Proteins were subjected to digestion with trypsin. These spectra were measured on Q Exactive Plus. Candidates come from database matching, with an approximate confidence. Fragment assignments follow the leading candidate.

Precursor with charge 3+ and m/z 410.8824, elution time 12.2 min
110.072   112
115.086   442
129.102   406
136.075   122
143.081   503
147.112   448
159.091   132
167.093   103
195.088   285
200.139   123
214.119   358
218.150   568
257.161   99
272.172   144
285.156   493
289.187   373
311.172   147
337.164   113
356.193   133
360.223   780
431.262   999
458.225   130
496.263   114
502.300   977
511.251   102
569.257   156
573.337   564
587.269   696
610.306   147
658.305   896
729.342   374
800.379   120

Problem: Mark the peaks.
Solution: y1 +K (147.112), y2 +A (218.150), y3 +A (289.187), y4 +A (360.223), y5 +A (431.262), y6 +A (502.300), y7 +A (573.337), b2 +KA (200.139), b4 +EE (458.225), b5 +E (587.269), b6 +A (658.305), b7 +A (729.342), b8 +A (800.379), y1-H2O (129.102), b3-H2O (311.172), b5-H2O (569.257), internal AA-CO (115.086), internal AA (143.081), internal AAA (214.119), internal AAAA (285.156)

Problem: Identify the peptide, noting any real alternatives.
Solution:
- KAEEEAAAAAAAK - 99%

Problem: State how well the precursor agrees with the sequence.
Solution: The error is +0.2 ppm relative to the theoretical m/z of 410.8823.

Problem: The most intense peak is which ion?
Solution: At m/z 431.262: y5, corresponding to the last 5 residues (AAAAK), charge 1+.